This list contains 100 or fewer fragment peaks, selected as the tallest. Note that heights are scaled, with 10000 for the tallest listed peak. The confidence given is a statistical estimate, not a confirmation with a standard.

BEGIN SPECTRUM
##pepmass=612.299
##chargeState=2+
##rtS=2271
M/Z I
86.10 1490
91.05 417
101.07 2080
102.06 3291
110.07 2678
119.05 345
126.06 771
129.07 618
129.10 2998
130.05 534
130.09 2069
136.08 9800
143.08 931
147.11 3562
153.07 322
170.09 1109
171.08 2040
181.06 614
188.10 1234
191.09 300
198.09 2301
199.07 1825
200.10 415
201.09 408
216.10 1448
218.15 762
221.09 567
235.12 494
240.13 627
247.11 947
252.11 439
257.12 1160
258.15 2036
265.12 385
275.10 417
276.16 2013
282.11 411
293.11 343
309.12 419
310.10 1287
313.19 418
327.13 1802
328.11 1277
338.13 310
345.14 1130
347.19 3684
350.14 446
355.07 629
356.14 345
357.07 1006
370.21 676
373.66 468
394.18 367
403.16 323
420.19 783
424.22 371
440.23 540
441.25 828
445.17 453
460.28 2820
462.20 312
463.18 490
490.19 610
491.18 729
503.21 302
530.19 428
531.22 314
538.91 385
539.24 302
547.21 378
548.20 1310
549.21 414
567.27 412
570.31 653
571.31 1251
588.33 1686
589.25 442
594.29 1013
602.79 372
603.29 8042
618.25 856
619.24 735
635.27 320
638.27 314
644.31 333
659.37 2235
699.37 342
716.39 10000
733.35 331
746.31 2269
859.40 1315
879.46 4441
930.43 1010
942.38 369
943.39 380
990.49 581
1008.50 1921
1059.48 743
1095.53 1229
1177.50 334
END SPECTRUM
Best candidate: QSEYGAQLAEK
Confidence: confident
Other possibilities: none in contention
Mods: none
Molecular formula: C52H82N14O20
Matched intensity: 76%
Bonds covered: 10 of 10
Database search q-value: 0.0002
Measured neutral mass: 1222.583 Da
Fragment annotation: Imm-L/I 86.10 | a1 101.07 | Imm-E 102.06 | int(GA) 129.07 | y1-H2O 129.10 | y1-NH3 130.09 | Imm-Y 136.08 | y1 147.11 | a2 188.10 | b2-H2O 198.09 | b2-NH3 199.07 | int(AQ) 200.10 | int(AE) 201.09 | b2 216.10 | int(YG) 221.09 | int(GAQ) 257.12 | y2-H2O 258.15 | int(EY-CO) 265.12 | int(EY-H2O) 275.10 | y2 276.16 | int(EY) 293.11 | int(AQL) 313.19 | b3-H2O 327.13 | b3-NH3 328.11 | b3 345.14 | y3 347.19 | int(GAQL) 370.21 | int(YGAQ) 420.19 | y8^2+ 440.23 | y4 460.28 | b4-H2O 490.19 | b4-NH3 491.18 | b5-H2O 547.21 | b5-NH3 548.20 | y5-NH3 571.31 | y5 588.33 | parent-H2O^2+ 603.29 | b6-H2O 618.25 | y6 659.37 | y7-NH3 699.37 | y7 716.39 | b7-H2O 746.31 | b8-H2O 859.40 | y8 879.46 | b9-H2O 930.43 | y9-H2O 990.49 | y9 1008.50 | b10-H2O 1059.48 | y10 1095.53

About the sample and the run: The sample originates from Segatella baroniae B14. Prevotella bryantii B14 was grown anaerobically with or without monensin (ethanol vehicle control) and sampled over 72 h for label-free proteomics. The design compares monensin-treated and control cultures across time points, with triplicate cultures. Recorded for this sample: strain: B14; material: cells; medium: M2-B. The protein sample was treated with trypsin for digestion. Acquisition details: instrument Q Exactive HF, fragmentation HCD.